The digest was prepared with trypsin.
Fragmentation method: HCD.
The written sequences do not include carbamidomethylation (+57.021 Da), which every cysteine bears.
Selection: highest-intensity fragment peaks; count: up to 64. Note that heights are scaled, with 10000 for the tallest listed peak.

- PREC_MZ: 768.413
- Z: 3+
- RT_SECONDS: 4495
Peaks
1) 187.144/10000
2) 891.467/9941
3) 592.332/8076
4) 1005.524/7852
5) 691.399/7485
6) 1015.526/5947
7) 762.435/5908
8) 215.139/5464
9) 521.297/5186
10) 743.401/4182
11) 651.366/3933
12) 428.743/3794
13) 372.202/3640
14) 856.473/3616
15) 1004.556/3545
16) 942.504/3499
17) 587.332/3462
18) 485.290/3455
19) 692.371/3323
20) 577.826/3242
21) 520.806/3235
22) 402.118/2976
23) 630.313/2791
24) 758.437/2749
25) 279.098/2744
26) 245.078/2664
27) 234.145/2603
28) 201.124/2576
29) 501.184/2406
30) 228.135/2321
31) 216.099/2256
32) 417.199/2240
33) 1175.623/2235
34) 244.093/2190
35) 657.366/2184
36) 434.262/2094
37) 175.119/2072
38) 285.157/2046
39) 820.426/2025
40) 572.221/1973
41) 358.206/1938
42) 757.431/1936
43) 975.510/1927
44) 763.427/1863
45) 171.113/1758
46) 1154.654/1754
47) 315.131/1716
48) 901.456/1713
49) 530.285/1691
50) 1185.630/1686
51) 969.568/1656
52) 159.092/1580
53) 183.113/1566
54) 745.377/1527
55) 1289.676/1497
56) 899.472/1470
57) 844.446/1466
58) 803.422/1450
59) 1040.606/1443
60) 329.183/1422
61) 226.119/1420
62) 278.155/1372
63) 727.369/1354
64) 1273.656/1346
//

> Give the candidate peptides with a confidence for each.
TLSDLSQVGLNGLNEAVASSISK
Certainty: 0.99

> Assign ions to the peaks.
171.113: int GL, 183.113: int LS-H2O, 187.144: a2, 201.124: int LS, 215.139: b2, 216.099: int SQ, 228.135: int QV, 234.145: y2, 244.093: int NE, 285.157: int QVG, 315.131: int NEA, 329.183: int LSQ, 417.199: b4, 434.262: y4, 521.297: y5, 530.285: b5, 592.332: y6, 691.399: y7, 727.369: b7-H2O, 745.377: b7, 762.435: y8, 844.446: b8, 891.467: y9, 901.456: b9, 1005.524: y10, 1175.623: y12, 1185.630: b12, 1289.676: y13

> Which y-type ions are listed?
y2, y4, y5, y6, y7, y8, y9, y10, y12 and y13.